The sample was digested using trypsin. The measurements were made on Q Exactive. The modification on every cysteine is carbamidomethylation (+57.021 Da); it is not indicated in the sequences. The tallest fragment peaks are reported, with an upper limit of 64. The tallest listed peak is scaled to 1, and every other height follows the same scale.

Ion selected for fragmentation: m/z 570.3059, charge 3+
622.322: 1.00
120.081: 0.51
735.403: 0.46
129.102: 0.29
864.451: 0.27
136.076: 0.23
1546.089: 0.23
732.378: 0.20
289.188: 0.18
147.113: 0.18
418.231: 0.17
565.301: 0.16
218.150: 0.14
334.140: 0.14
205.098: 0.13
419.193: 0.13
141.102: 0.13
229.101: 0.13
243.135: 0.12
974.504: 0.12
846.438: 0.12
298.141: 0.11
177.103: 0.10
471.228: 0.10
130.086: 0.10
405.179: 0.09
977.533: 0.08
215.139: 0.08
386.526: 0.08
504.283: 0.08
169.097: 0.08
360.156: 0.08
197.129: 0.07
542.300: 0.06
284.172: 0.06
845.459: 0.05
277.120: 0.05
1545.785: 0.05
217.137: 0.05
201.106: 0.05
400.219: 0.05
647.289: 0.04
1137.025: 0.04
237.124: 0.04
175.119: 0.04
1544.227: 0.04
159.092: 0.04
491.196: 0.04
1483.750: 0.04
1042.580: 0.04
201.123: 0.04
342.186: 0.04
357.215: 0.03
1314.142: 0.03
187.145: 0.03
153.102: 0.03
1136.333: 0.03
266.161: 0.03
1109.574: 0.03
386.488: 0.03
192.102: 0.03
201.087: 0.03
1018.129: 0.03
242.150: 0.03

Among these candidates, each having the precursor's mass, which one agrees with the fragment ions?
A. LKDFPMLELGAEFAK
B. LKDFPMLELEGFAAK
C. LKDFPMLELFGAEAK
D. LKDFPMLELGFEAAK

It's D: LKDFPMLELGFEAAK. The number of matched b and y ions is 12 for A, 12 for B, 12 for C and 14 for D.

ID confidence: 99%
Explained peaks: {"120.081": "imm. F", "129.102": "y1-H2O", "130.086": "y1-NH3", "147.113": "y1", "177.103": "internal GF-CO", "201.087": "internal EA", "201.106": "y4-NH3^2+", "201.123": "y2-NH3", "205.098": "internal GF", "215.139": "internal LE-CO", "218.150": "y2", "229.101": "internal PM", "243.135": "internal LE", "277.120": "internal FE", "289.188": "y3", "334.140": "internal GFE", "342.186": "internal PML", "357.215": "b3", "360.156": "internal DFP", "400.219": "y4-H2O", "405.179": "internal GFEA", "418.231": "y4", "419.193": "internal FEAA", "471.228": "internal PMLE", "491.196": "internal DFPM", "504.283": "b4", "565.301": "y5", "622.322": "y6", "732.378": "b6", "735.403": "y7", "845.459": "b7", "846.438": "y8-H2O", "864.451": "y8", "974.504": "b8", "977.533": "y9"}